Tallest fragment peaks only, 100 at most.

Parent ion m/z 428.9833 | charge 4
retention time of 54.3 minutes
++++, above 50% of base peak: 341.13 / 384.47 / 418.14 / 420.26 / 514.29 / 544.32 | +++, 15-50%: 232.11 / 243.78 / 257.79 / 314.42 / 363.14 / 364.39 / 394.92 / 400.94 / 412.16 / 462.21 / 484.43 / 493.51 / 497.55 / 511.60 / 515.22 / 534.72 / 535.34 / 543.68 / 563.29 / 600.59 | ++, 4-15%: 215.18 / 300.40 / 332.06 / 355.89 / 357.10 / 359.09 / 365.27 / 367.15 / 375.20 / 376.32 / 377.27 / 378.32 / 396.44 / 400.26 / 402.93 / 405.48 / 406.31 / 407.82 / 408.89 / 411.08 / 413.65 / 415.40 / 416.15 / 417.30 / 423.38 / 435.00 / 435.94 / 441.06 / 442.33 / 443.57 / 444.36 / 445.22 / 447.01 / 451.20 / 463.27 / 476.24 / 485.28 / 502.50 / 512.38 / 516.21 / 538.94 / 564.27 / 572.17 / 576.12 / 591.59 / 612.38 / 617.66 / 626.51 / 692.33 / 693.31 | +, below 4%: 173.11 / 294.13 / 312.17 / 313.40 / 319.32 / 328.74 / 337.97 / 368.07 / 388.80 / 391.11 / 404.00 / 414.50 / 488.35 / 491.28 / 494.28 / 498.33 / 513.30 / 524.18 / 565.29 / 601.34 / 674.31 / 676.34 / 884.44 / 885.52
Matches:
1. [TMT6plex]-FHITVGHETVMGR | 99%
Modified residues: a TMT 6/10/11-plex tag on the N-terminus
Monoisotopic mass: 1711.9031 Da
Precursor error: +0.6 ppm
Intensity explained: 44%
Bonds covered: 10 of 12
Protein: Selenocysteine-specific elongation factor (EEFSEC, P57772)
Protein positions: 335-347
Taxon: Homo sapiens
Precursor neutral mass: 1711.904 Da
Identified fragments: y2 232.11; b2++ 257.79; b3++ 314.42; b7+++ 341.13; y3 363.14; b8+++ 384.47; b9+++ 418.14; y8++ 443.57; y4 462.21; y4 isotope 463.27; y9++ 493.51; b7++ 511.60; b2 514.29; b2 isotope 515.22; y10-H2O++ 534.72; y10++ 543.68; y5 563.29; b8++ 576.12; y11++ 600.59; y6 692.33; b6 884.44

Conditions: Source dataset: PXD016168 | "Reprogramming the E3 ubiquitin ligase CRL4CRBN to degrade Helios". Origin (species): Homo sapiens. The protease used was trypsin. Mass spectrometer Orbitrap Fusion Lumos, fragmentation CID. Expect fragment mass errors of up to 0.5 m/z.